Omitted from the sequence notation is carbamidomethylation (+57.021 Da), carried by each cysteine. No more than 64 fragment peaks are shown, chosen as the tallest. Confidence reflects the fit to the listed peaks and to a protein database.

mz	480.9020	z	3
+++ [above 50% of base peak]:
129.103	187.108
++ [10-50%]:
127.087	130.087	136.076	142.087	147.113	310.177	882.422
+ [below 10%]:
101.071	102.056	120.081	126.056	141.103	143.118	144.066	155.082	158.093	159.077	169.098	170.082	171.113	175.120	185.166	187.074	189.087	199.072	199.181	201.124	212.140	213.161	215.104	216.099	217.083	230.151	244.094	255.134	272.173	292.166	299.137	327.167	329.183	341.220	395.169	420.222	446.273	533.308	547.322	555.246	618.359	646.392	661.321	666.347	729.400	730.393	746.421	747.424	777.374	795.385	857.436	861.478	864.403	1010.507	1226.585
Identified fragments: 147.113: y1, 310.177: y2, 666.347: y6, 795.385: y7, 882.422: y8, 1010.507: y9, 1226.585: y11, 215.104: b2, 129.103: y1-H2O, 130.087: y1-NH3, 292.166: y2-H2O, 777.374: y7-H2O, 864.403: y8-H2O, 187.108: a2, 143.118: internal GL-CO, 171.113: internal GL, 187.074: internal EG, 189.087: internal DT-CO, 199.072: internal DT-H2O, 212.140: internal TK-H2O, 217.083: internal DT, 230.151: internal TK, 244.094: internal GEG, 102.056: Imm-E, 136.076: Imm-Y
Best candidate: DVDTKSEGEGLYK
P(correct): 99%
Mods: none; Theoretical neutral mass: 1439.6780 Da; Mass error: +4.3 ppm; Explained intensity: 66%; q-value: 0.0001; Measured neutral mass: 1439.684 Da
Looks chimeric with: TGGTILGTSR/2 at m/z 481.77, with 159.077: b2, 175.120: y1, 216.099: b3, 420.222: y4, 533.308: y5, 646.392: y6, 861.478: y9

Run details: Experimental condition: organism: Treponema sp. T19; material: cell pellet. The sample was digested using trypsin. Spectra from Q Exactive.